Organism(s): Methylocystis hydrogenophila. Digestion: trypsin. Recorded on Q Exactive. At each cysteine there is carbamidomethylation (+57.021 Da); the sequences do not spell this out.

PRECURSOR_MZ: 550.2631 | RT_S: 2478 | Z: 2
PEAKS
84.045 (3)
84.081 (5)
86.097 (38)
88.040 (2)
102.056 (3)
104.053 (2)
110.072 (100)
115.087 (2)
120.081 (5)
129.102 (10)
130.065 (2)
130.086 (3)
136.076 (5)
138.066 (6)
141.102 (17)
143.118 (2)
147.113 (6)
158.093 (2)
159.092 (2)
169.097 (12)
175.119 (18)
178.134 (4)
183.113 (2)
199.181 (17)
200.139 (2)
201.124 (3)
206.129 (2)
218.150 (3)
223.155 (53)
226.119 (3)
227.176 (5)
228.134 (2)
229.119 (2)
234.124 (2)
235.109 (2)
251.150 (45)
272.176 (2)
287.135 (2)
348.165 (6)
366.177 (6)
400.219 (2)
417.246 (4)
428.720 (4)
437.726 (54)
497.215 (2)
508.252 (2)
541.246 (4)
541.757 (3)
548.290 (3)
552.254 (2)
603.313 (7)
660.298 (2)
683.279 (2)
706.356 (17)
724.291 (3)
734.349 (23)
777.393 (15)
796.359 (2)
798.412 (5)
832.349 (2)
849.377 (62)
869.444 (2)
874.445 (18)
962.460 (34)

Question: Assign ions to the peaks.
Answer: 84.045 is Imm-E-18, 86.097 is Imm-L/I, 88.040 is Imm-D, 102.056 is Imm-E, 104.053 is Imm-M, 110.072 is Imm-H, 158.093 is y1-17, 175.119 is y1, 201.124 is internal-LD-28, 223.155 is a2, 229.119 is internal-LD, 251.150 is b2, 287.135 is y2-17, 348.165 is b3-18, 366.177 is b3, 400.219 is y3-17, 417.246 is y3, 497.215 is b4, 603.313 is y5, 683.279 is b6, 734.349 is y6, 796.359 is b7, 832.349 is y7-17, 849.377 is y7, 962.460 is y8

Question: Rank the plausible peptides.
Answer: HLDMGELER
Probability: 99%
Probable second peptide in the scan: LIPAGTGAAMAK/2 at m/z 550.81, with 147.113 is y1, 218.150 is y2, 227.176 is b2, 548.290 is y6, 706.356 is y8, 777.393 is y9, 874.445 is y10